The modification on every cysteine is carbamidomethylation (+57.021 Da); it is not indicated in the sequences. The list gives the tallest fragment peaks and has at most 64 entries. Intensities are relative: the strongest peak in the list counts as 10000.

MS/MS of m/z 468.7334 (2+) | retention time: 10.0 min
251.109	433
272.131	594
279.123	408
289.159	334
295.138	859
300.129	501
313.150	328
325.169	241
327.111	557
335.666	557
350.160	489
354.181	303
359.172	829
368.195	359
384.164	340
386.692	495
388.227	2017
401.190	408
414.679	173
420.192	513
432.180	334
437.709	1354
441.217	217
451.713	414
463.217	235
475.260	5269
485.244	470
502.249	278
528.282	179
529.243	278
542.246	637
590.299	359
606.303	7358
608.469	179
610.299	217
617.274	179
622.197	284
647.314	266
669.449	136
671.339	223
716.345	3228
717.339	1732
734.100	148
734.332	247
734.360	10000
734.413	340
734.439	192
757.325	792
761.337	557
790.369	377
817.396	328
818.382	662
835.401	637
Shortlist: {"TTQMSVNR": "secure"}
Mods: none
Elemental formula: C36H65N13O14S
Theoretical neutral mass: 935.4495 Da
Mass error: +3.0 ppm
Matched intensity: 70%
Bonds covered: 6 of 7
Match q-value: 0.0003
Protein: Outer membrane receptor proteins, mostly Fe transport (SAMN05444388_103133, A0A1M5KNR4)
Precursor neutral mass: 935.452 Da
Stretches of unproven order: N7-R8
Explained peaks: y2-NH3 (272.131) | y2 (289.159) | y5-NH3++ (295.138) | b3-H2O (313.150) | y6-NH3++ (359.172) | y3 (388.227) | y4 (475.260) | y5 (606.303) | y6-H2O (716.345) | y6-NH3 (717.339) | y6 (734.360) | y7-H2O (817.396) | y7-NH3 (818.382) | y7 (835.401)

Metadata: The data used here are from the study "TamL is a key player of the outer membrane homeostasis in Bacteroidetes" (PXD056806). Organism(s): Flavobacterium johnsoniae. Sample details: medium: CYE medium. The enzyme used for digestion was trypsin. Analysis was carried out on timsTOF Pro.